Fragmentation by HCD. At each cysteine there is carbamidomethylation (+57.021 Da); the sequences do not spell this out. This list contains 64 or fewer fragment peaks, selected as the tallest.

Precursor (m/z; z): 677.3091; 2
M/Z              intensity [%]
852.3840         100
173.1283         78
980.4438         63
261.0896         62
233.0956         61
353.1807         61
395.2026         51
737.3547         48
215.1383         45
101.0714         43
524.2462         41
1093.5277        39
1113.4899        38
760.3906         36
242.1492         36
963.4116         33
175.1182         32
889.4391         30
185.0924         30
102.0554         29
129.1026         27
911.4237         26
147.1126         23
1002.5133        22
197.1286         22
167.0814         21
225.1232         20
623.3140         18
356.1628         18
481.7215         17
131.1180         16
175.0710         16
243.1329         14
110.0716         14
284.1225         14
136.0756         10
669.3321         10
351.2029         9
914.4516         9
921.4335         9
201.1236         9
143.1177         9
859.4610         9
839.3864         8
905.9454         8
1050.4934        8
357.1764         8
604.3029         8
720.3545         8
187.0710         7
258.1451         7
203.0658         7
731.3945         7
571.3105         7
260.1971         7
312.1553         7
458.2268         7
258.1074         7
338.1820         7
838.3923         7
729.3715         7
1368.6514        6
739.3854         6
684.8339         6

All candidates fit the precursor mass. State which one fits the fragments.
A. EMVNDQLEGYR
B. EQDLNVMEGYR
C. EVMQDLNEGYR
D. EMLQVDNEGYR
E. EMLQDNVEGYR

Answer: E, EMLQDNVEGYR. Matches (b and y ions) = 6 for A, 5 for B, 4 for C, 8 for D and 10 for E.

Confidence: 0.99
Peak assignments: y1 175.1182, y2 338.1820, y3 395.2026, y4 524.2462, y5 623.3140, y6 737.3547, y7 852.3840, y8 980.4438, y9 1093.5277, b2 261.0896, y8-NH3 963.4116, y8-H2O^2 481.7215, b3-H2O 356.1628, a1 102.0554, a2 233.0956, int EG 187.0710, int LQ 242.1492, int LQD 357.1764, Q immonium 101.0714, Y immonium 136.0756